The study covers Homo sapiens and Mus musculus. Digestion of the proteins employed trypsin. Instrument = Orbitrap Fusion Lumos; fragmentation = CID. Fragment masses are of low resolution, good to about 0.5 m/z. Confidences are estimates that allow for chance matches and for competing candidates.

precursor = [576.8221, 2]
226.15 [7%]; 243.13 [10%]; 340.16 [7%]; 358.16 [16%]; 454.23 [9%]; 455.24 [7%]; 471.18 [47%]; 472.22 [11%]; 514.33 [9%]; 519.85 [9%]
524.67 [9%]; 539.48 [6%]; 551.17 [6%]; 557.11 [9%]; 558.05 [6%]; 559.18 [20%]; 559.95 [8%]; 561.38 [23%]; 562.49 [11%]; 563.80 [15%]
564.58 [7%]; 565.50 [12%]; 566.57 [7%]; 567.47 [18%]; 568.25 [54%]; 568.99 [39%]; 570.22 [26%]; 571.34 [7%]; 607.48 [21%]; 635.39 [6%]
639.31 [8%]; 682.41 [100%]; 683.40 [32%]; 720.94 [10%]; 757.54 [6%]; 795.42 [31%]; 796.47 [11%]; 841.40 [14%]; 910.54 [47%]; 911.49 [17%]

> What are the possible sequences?
#1 ELLDLKEHR [fairly confident]
#2 ELDLLKEHR [doubtful]
The peaks leave doubt about the order of one residue pair.

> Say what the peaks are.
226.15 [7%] [b_2-NH3]; 243.13 [10%] [b_2]; 340.16 [7%] [?]; 358.16 [16%] [?]; 454.23 [9%] [?]; 455.24 [7%] [?]; 471.18 [47%] [b_4]; 472.22 [11%] [b_4 iso1]; 514.33 [9%] [?]; 519.85 [9%] [?]
524.67 [9%] [?]; 539.48 [6%] [?]; 551.17 [6%] [y_4-H2O]; 557.11 [9%] [?]; 558.05 [6%] [?]; 559.18 [20%] [?]; 559.95 [8%] [?]; 561.38 [23%] [?]; 562.49 [11%] [?]; 563.80 [15%] [?]
564.58 [7%] [?]; 565.50 [12%] [?]; 566.57 [7%] [?]; 567.47 [18%] [?]; 568.25 [54%] [prec-H2O^2+]; 568.99 [39%] [?]; 570.22 [26%] [?]; 571.34 [7%] [?]; 607.48 [21%] [?]; 635.39 [6%] [?]
639.31 [8%] [?]; 682.41 [100%] [y_5]; 683.40 [32%] [y_5 iso1]; 720.94 [10%] [?]; 757.54 [6%] [?]; 795.42 [31%] [?]; 796.47 [11%] [?]; 841.40 [14%] [b_7]; 910.54 [47%] [y_7]; 911.49 [17%] [y_7 iso1]

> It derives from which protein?
SHC SH2 domain-binding protein 1 (SHCBP1, Q8NEM2, Homo sapiens), residues 164 to 172.

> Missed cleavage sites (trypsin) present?
Count: 1. Location: after K6.